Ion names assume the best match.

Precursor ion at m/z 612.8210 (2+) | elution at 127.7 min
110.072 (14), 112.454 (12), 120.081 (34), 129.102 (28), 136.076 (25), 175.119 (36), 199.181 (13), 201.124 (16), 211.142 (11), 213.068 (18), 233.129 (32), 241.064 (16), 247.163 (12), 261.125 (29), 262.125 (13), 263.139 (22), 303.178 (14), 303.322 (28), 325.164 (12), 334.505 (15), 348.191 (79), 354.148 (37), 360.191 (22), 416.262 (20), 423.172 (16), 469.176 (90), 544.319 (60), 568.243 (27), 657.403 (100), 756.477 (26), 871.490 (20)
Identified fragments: 657.40 y5, 469.18 b4, 544.32 y4, 354.15 b3, 175.12 y1, 568.24 b5, 756.48 y6, 871.49 y7, 416.26 y3, 213.07 a2, 241.06 b2, 303.18 y2, 211.14 internal-PL
Peptide call: C[Pyro-carbamidomethyl]PLDVLQLQR - 0.75
Neutral mass: 1223.627 Da

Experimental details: Enzyme: trypsin. Precursor fragmentation: HCD.